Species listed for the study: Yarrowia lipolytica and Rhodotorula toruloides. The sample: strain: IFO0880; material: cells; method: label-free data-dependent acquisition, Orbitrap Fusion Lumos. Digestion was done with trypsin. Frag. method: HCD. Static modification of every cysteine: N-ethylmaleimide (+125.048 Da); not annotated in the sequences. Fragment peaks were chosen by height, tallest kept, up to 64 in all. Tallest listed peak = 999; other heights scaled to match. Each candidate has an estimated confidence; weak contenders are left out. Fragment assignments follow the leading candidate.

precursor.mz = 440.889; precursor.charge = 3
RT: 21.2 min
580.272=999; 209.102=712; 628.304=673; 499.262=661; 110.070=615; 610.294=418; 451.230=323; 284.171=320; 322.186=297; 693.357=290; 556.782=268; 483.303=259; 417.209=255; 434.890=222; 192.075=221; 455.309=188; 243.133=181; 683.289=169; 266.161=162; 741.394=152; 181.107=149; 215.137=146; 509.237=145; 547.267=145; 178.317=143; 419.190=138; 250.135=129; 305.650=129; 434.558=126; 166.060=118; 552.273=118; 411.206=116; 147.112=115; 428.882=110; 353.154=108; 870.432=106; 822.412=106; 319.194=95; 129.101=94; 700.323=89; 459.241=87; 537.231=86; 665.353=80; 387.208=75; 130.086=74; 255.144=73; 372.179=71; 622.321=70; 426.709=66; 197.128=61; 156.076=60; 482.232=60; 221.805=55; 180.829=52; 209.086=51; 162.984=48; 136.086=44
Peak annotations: b5 580.272; b2 209.102; y5 628.304; y4 499.262; Imm-H 110.070; y5-H2O 610.294; b4 451.230; y2 284.171; b3 322.186; b6 693.357; y9^2 556.782; y10^3 417.209; precursor-H2O^3 434.890; int(LE) 243.133; y2-H2O 266.161; y6 741.394; a2 181.107; int(LE-CO) 215.137; int(HLEE) 509.237; y4^2 250.135; y5-H2O^2 305.650; a5 552.273; y1 147.112; int(SQH) 353.154; y7 870.432; y1-H2O 129.101; y1-NH3 130.086; int(LEE) 372.179; y7-H2O^2 426.709; y4-NH3 482.232
Peptide candidates:
#1 AHLEELESQHK (confidence 0.99)
Modified residues: none; Molecular formula: C56H89N17O20; Calculated monoisotopic mass: 1319.6470 Da; Share of listed intensity explained: 74%; Cleavages seen: 9 of 10; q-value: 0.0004; Measured neutral mass: 1319.645 Da; Order taken from the database: S8-Q9